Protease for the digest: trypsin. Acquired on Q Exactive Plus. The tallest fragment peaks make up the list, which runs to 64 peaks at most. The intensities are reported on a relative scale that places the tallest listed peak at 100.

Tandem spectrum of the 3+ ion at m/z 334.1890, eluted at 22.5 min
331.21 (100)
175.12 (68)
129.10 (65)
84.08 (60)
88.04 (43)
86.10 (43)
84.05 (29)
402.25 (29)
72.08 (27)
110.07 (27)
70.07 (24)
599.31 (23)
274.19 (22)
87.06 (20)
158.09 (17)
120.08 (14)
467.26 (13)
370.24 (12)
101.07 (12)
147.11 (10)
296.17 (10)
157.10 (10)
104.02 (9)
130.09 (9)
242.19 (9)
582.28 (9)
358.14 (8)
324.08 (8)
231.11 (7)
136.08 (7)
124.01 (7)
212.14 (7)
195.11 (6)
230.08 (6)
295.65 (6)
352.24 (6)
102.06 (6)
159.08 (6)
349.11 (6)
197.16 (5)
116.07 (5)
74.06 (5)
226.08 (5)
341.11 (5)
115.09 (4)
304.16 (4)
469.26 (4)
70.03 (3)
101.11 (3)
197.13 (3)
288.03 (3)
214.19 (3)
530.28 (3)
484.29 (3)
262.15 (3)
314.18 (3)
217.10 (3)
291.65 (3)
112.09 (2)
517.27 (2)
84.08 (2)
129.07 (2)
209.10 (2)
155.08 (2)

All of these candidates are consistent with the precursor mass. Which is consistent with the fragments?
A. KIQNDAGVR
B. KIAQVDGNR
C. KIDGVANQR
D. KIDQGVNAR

Answer: A, KIQNDAGVR. In terms of matched b and y ions, the counts are 9 for A, 3 for B, 2 for C and 2 for D.

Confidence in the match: 0.99
Labelled peaks: 331.21 y3 | 175.12 y1 | 129.10 internal GV-28 | 84.08 K-17 immonium | 88.04 D immonium | 86.10 L/I immonium | 84.05 Q-17 immonium | 402.25 y4 | 72.08 V immonium | 599.31 b5 | 274.19 y2 | 87.06 N immonium | 158.09 y1-17 | 467.26 b4-17 | 370.24 b3 | 101.07 Q immonium | 157.10 internal GV | 242.19 b2 | 358.14 internal QND | 230.08 internal ND | 352.24 b3-18 | 101.11 a1 | 214.19 a2 | 484.29 b4 | 314.18 y3-17 | 291.65 b5-17(2+) | 112.09 R-17 immonium | 517.27 y5 | 129.07 internal AG